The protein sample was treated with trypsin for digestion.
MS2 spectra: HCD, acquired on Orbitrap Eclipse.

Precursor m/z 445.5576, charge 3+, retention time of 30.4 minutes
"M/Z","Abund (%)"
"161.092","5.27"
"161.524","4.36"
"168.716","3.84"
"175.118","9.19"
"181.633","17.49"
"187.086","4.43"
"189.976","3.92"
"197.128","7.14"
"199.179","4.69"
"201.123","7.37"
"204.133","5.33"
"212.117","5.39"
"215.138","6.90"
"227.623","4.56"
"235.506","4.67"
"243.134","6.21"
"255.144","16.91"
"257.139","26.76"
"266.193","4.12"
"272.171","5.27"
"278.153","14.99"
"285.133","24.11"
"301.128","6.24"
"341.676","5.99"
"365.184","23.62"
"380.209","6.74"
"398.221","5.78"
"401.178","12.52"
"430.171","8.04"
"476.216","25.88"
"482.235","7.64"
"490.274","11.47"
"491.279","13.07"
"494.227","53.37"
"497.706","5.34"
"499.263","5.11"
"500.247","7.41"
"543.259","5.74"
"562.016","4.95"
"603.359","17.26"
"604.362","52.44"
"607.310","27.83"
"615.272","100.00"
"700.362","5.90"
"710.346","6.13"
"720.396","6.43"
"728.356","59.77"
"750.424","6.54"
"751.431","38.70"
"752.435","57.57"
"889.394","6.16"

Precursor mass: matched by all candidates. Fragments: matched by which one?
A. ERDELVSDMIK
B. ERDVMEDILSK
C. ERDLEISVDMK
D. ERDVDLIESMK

D, which is ERDVDLIESMK. The number of matched b and y ions is 1 for A, 2 for B, 2 for C and 9 for D.

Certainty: 0.99
Fragment matches: 215.138 is IE-CO internal, 243.134 is IE internal, 278.153 is y2, 365.184 is y3, 401.178 is b3, 476.216 is y4-H2O, 482.235 is b4-H2O, 494.227 is y4, 500.247 is b4, 607.310 is y5, 615.272 is b5, 700.362 is a6, 710.346 is b6-H2O, 720.396 is y6, 728.356 is b6